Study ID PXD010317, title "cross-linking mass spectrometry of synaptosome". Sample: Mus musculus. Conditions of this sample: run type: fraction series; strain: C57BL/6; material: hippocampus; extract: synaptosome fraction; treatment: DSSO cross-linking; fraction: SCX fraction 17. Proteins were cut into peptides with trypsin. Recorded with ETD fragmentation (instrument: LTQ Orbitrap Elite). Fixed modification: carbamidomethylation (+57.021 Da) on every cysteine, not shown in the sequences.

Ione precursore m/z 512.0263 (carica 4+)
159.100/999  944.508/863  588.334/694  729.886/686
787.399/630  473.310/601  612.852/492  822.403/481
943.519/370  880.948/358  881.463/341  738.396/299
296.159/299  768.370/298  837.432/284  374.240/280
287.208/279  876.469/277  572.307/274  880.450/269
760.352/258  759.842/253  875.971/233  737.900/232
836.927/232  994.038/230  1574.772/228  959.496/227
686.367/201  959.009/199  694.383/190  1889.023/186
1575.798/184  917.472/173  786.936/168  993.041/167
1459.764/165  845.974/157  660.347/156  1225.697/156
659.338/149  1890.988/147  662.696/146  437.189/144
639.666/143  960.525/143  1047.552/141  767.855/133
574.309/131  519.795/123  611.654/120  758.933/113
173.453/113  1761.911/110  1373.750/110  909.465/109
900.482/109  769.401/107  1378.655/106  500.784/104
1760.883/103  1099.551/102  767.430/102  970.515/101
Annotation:
159.100 z1
944.508 c17^2
588.334 c6
729.886 z12^2
787.399 z6
473.310 c5
612.852 z10^2
822.403 c8
880.948 z15^2 M+1
738.396 c14^2 M+1
296.159 z2
837.432 z14^2 M+1
374.240 c4
287.208 c3
876.469 c16^2 M+1
572.307 z4
880.450 z15^2
875.971 c16^2
737.900 c14^2
836.927 z14^2
686.367 z11^2
694.383 c13^2
1459.764 z12+H
660.347 z5+H
1225.697 z10+H
659.338 z5
1047.552 c10
900.482 z7
Suggested sequence: LVGSVDSM(ox)KPVLQSLYHR
Probability: 99%
Modifications: oxidation on M8; Mass error: -0.7 ppm; Explained intensity: 63%; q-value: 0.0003; From protein: Brefeldin A-inhibited guanine nucleotide-exchange protein 3 (Arfgef3, Q3UGY8); Position in protein: 332-349; Organism: Mus musculus; Residues the ladder does not order: L1-G3, K9-P10, L15-Y16